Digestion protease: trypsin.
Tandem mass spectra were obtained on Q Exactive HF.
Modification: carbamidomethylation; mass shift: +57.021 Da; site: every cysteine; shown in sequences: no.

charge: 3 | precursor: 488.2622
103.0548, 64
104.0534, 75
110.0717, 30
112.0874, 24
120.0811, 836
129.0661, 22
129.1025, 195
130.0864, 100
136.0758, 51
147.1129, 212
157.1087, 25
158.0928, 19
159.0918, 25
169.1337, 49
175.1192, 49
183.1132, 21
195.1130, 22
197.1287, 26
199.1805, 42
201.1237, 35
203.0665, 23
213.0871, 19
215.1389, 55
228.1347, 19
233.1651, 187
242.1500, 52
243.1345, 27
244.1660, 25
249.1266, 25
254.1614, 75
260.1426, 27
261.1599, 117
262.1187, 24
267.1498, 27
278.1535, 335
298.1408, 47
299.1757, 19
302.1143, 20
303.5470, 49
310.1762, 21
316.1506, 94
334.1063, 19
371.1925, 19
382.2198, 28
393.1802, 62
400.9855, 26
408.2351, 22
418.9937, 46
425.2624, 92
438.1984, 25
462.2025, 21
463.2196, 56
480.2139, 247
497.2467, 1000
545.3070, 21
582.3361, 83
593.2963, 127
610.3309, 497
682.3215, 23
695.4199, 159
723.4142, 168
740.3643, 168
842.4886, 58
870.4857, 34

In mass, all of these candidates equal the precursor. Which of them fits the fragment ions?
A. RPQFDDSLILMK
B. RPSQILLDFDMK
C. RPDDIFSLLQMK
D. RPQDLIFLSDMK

D, which is RPQDLIFLSDMK. A count of matched b and y ions gives 4 for A, 6 for B, 3 for C and 13 for D.

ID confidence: very strong
Marked peaks: y1 +K = 147.11 | y2 +M = 278.15 | y3 +D = 393.18 | y4 +S = 480.21 | y5 +L = 593.30 | y6 +F = 740.36 | b2 +RP = 254.16 | b3 +Q = 382.22 | b4 +D = 497.25 | b4 2+ = 249.13 | b5 +L = 610.33 | b6 +I = 723.41 | b7 +F = 870.49 | y1-H2O = 129.10 | y1-NH3 = 130.09 | y2-H2O = 260.14 | y4-H2O = 462.20 | a5 = 582.34 | a6 = 695.42 | a7 = 842.49 | internal LS-H2O = 183.11 | internal LS = 201.12 | internal SD = 203.07 | internal IF-CO = 233.17 | internal IF = 261.16 | internal LSD-H2O = 298.14 | internal LSD = 316.15 | internal SDM = 334.11 | internal FLSD = 463.22 | immonium M = 104.05 | immonium R-NH3 = 112.09 | immonium F = 120.08